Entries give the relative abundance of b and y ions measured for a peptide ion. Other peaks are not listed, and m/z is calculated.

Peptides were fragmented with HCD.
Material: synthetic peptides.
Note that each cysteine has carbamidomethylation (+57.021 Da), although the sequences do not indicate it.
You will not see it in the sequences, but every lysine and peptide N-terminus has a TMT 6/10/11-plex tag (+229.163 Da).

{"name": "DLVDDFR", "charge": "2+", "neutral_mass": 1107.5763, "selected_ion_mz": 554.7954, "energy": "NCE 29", "peaks": [[175.119, 40, "y1+"], [322.187, 999, "y2+"], [345.197, 40, "b1+"], [437.214, 80, "y3+"], [458.281, 30, "b2+"], [557.350, 40, "b3+"], [672.377, 120, "b4+"], [764.394, 20, "y6+"], [787.404, 679, "b5+"], [934.472, 20, "b6+"]]}

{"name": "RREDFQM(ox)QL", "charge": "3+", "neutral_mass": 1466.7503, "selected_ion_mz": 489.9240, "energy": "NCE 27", "peaks": [[132.102, 279, "y1+"], [260.160, 88, "y2+"], [271.690, 88, "b2++"], [336.211, 29, "b3++"], [393.725, 999, "b4++"], [407.196, 88, "y3+"], [467.259, 118, "b5++"], [531.288, 485, "b6++"], [604.806, 690, "b7++"], [668.835, 661, "b8++"], [682.323, 29, "y5+"], [786.442, 15, "b4+"]]}

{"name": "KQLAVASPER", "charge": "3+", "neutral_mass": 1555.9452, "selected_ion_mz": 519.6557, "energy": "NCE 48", "peaks": [[175.119, 999, "y1+"], [294.218, 170, "b1++"], [358.247, 430, "b2++"], [401.214, 130, "y3+"], [414.789, 470, "b3++"], [450.308, 739, "b4++"], [488.246, 100, "y4+"], [499.842, 340, "b5++"], [535.360, 190, "b6++"], [559.283, 120, "y5+"], [578.876, 70, "b7++"], [587.428, 70, "b1+"], [658.352, 120, "y6+"], [715.487, 70, "b2+"], [729.389, 130, "y7+"], [842.473, 90, "y8+"], [899.608, 40, "b4+"], [970.532, 60, "y9+"]]}

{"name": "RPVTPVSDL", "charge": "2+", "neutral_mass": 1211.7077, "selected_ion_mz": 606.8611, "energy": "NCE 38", "peaks": [[132.102, 130, "y1+"], [247.129, 180, "y2+"], [334.161, 60, "y3+"], [342.224, 130, "b4++"], [386.271, 130, "b1+"], [390.750, 140, "b5++"], [440.284, 330, "b6++"], [483.800, 190, "b7++"], [530.282, 100, "y5+"], [541.314, 999, "b8++"], [582.393, 30, "b3+"], [631.330, 20, "y6+"], [683.440, 60, "b4+"], [879.561, 70, "b6+"], [966.593, 20, "b7+"], [1081.620, 40, "b8+"]]}